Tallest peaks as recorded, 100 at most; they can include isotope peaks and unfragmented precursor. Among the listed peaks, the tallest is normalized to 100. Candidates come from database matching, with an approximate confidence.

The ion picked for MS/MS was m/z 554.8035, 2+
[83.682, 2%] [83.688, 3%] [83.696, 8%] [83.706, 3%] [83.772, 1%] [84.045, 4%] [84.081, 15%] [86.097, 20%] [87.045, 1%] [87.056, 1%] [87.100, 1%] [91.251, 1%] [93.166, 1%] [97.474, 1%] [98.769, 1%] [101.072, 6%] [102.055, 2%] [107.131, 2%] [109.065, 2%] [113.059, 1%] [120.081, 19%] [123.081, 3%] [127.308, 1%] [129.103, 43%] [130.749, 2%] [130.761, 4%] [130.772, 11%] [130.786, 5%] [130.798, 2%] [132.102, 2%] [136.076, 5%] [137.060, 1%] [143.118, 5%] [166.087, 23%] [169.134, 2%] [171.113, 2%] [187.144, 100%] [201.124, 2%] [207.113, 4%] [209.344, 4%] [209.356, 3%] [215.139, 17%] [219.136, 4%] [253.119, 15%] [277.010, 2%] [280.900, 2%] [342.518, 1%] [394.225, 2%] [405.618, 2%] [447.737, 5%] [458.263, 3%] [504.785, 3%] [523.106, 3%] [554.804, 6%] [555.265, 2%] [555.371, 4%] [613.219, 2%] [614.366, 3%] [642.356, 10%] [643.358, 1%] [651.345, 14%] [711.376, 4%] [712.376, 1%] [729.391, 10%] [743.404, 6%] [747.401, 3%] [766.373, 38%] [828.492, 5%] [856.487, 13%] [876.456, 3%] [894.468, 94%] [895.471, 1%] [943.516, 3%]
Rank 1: TLKDRELSF [firm, 99%]
Modifications: none
Calculated monoisotopic mass: 1107.5924 Da
Precursor error: +0.0 ppm
Matched intensity: 69%
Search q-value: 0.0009
Taxon: Homo sapiens
Order not fixed by the main ion series: T1-L2
Fragment assignments:
84.045: immonium E-H2O
84.081: immonium K-NH3
86.097: immonium L/I
87.100: immonium L/I iso1
102.055: immonium E
120.081: immonium F
166.087: y1
187.144: a2
201.124: int(LS)
215.139: b2
253.119: y2
447.737: y7++
458.263: b4
554.804: p++
614.366: b5
651.345: y5
743.404: b6
766.373: y6
828.492: a7
856.487: b7
876.456: y7-H2O
894.468: y7
895.471: y7 iso1
943.516: b8

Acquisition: This one is from Homo sapiens. Enzyme field: none; sample not digested. Measurements were performed with Q Exactive HF as the instrument.